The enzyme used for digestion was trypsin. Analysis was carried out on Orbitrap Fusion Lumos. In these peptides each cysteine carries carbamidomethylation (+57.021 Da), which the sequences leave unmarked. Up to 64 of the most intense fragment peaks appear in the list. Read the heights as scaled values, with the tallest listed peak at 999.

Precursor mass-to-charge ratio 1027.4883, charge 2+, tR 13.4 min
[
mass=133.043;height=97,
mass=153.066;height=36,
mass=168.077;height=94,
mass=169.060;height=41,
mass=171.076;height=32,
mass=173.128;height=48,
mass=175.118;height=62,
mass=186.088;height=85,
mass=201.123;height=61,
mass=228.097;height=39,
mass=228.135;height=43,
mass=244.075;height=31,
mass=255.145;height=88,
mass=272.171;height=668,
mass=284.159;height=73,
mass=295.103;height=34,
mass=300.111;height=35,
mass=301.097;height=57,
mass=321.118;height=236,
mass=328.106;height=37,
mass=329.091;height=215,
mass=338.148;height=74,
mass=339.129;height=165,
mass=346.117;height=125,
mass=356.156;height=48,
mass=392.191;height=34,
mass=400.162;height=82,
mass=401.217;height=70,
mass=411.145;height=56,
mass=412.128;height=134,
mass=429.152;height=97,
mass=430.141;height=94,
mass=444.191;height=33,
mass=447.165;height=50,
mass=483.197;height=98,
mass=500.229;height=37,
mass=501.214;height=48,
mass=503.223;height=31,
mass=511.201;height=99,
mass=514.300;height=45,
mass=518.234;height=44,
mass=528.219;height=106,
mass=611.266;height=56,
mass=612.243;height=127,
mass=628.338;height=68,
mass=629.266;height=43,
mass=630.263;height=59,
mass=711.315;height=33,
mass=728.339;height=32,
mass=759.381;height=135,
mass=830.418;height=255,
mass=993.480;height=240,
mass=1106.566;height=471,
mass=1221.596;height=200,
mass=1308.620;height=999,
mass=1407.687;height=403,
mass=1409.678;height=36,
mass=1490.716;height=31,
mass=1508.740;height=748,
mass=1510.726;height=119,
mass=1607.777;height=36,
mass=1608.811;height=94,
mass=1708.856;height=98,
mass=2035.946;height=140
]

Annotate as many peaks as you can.
175.118 [y1 +R], 272.171 [y2 +P], 401.217 [y3 +E], 514.300 [y4 +L], 628.338 [y5 +N], 759.381 [y6 +M], 830.418 [y7 +A], 993.480 [y8 +Y], 1106.566 [y9 +L], 1221.596 [y10 +D], 1308.620 [y11 +S], 1407.687 [y12 +V], 1508.740 [y13 +T], 1708.856 [y15 +TV], 186.088 [b2 +QG], 346.117 [b3 +C], 447.165 [b4 +T], 255.145 [y2-NH3], 1490.716 [y13-H2O], 168.077 [b2-H2O], 169.060 [b2-NH3], 328.106 [b3-H2O], 329.091 [b3-NH3], 429.152 [b4-H2O], 430.141 [b4-NH3], 528.219 [b5-H2O], 629.266 [b6-H2O], 630.263 [b6-NH3], 728.339 [b7-H2O], 173.128 [int TV-CO], 201.123 [int TV], 228.135 [int NL], 133.043 [imm(C(cam))]

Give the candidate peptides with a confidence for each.
QGCTVTVSDLYAMNLEPR
Confidence: 99%

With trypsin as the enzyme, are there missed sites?
No site was missed.

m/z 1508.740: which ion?
mz=1508.740; ion=y13; description=the last 13 residues (TVSDLYAMNLEPR), charge 1+

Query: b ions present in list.
b2, b3 and b4.